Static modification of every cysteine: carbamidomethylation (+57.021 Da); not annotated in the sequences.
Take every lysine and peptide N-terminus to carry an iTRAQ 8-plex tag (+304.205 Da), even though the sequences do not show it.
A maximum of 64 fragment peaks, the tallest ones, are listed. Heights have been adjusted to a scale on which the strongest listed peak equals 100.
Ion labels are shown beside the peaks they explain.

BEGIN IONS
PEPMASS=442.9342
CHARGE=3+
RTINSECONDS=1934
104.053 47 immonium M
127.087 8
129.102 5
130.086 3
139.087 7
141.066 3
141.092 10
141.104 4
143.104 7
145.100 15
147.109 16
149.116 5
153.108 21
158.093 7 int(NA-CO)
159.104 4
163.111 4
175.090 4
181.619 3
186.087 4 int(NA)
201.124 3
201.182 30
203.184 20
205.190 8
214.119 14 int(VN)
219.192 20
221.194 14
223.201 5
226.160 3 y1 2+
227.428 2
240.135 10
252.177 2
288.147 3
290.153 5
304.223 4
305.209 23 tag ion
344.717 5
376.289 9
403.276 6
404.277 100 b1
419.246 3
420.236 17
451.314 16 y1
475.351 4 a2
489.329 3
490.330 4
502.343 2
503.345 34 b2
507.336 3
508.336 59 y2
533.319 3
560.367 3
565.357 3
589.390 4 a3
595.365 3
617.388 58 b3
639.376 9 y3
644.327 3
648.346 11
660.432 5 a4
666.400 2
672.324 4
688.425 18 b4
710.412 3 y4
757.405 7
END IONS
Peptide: VVNAMGK (prob. 90%)
Formula: C44[13C]14H103N15[15N]2O15S; Calculated mass: 1325.7951 Da; Intensity explained: 55%; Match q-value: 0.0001

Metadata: Organism(s): Capra hircus. Recorded for this sample: strain: Anhui white goat; material: ovary; itraq mix: prepubertal and pubertal ovaries. enzyme=trypsin. MS/MS acquired on Q Exactive HF.